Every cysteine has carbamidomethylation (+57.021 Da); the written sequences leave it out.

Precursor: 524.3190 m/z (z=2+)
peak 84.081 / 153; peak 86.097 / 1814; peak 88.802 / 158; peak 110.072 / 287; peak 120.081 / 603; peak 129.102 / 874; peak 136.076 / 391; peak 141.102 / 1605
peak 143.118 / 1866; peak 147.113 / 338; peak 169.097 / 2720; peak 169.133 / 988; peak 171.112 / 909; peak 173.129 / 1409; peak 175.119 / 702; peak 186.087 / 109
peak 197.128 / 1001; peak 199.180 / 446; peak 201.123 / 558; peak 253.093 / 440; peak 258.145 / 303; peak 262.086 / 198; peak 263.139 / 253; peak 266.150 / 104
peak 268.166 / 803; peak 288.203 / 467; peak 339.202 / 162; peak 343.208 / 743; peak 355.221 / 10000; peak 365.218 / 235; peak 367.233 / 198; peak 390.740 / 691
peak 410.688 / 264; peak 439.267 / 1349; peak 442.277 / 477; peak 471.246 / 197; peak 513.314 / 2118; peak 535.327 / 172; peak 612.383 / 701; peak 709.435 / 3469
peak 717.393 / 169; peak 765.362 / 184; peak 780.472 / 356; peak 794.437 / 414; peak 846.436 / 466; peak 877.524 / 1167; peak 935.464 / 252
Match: AVPAPVAVPAR, probability 99%
Elemental formula: C48H82N14O12
Monoisotopic mass: 1046.6237 Da
Precursor error: -0.2 ppm
Matched intensity: 75%
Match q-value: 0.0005
Protein match: Larval cuticle protein A2B (PSYICH_LOCUS9737, A0A9P0D0L5)
Position in protein: 129-139
Protein's organism: Psylliodes chrysocephalus
Order not shown by the fragments: A1-V2, P9-A10
Assigned peaks: 355.221 is y_7^2+; 709.435 is y_7; 169.097 is int PA; 513.314 is y_5; 143.118 is a_2; 141.102 is int PA-28; 439.267 is y_9^2+; 877.524 is y_9; 197.128 is int VP; 169.133 is int VP-28; 171.112 is b_2; 268.166 is b_3; 343.208 is y_3; 175.119 is y_1; 612.383 is y_6; 390.740 is y_8^2+; 442.277 is y_4; 780.472 is y_8; 365.218 is int VPAP; 367.233 is int PVAV; 535.327 is b_6; 339.202 is b_4; 266.150 is int PAP

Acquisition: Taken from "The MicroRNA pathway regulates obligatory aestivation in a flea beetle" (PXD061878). The origin of the sample is Psylliodes chrysocephalus. Experimental condition: material: whole body, adult females (pool of 4). For digestion, trypsin was used. Which instrument and fragmentation? Q Exactive and HCD.